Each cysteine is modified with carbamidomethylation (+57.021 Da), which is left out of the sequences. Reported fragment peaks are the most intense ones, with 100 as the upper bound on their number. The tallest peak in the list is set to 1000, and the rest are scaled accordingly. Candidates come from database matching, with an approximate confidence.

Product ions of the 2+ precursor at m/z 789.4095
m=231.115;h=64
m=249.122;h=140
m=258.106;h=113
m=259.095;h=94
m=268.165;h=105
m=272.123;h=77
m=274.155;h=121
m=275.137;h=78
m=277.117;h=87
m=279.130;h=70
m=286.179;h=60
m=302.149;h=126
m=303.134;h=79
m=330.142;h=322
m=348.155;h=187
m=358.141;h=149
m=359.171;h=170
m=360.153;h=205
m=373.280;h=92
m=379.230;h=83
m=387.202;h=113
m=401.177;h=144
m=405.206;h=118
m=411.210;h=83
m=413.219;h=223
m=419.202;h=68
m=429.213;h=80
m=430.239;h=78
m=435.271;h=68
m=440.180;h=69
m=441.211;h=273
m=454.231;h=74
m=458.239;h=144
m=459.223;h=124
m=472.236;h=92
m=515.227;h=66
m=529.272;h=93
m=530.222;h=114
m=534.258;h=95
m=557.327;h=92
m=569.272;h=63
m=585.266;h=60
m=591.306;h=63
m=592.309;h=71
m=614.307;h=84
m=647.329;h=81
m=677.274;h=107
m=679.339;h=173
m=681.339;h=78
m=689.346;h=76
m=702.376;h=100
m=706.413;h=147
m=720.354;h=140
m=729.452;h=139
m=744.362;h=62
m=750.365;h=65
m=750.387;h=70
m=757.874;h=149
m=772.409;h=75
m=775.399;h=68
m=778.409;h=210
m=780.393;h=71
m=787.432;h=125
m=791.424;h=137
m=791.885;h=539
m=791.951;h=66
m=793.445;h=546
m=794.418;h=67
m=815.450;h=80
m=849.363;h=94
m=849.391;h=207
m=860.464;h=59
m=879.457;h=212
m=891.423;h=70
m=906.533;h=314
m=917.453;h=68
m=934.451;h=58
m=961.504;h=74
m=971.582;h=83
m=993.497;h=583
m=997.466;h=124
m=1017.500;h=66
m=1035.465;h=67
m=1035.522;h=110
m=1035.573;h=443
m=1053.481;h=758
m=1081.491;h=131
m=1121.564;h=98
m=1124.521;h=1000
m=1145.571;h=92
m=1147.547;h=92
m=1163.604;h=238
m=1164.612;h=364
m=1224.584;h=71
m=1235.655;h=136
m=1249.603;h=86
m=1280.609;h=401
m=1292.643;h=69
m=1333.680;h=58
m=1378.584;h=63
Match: LTAEGINTVEDFLR - 90%
Modifications: none | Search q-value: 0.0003 | Observed mass: 1576.804 Da | Stretches of unproven order: L1-A3, E10-D11, F12-R14
Fragment assignments: b3-H2O = 268.165, b3 = 286.179, y3 = 435.271, b5-H2O = 454.231, b5 = 472.236, y5 = 679.339, y6 = 778.409, y7 = 879.457, y8 = 993.497, y10 = 1163.604, y11 = 1292.643

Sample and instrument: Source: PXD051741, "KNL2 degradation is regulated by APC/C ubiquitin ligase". Origin (species): Arabidopsis thaliana. Sample details: extract: IgG bead affinity purification, in-gel tryptic digest. Proteins were cut into peptides with trypsin. Spectrometer: maXis.